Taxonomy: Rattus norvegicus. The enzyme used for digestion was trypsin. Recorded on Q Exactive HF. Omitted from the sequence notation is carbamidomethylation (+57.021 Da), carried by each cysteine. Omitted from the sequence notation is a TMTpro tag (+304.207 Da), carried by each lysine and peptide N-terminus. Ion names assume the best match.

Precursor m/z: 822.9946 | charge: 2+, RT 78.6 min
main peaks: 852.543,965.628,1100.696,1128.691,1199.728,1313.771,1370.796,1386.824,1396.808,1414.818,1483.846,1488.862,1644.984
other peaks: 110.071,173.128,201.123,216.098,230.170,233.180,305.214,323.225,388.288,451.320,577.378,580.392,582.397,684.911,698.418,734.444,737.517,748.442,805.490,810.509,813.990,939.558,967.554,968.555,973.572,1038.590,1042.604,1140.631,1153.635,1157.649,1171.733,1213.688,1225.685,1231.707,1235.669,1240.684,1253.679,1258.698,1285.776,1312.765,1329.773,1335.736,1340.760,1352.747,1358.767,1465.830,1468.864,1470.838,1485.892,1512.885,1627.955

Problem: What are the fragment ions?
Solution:
  737.517 b(1)
  852.543 b(2)
  965.628 b(3)
  1128.691 b(4)
  1199.728 b(5)
  1313.771 b(6)
  1414.818 b(7)
  1396.808 b(7)-H2O
  748.442 b(8)-H2O^2
  1100.696 a(4)
  1171.733 a(5)
  1285.776 a(6)
  1386.824 a(7)
  813.990 p-H2O^2
  1644.984 p
  173.128 int. TV-CO
  201.123 int. TV
  216.098 int. NT
  305.214 tag ion

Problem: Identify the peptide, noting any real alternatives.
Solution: KDLYANTVL
Match confidence: 98%

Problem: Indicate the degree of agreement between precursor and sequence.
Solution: Error +0.2 ppm vs. calculated m/z 822.9945.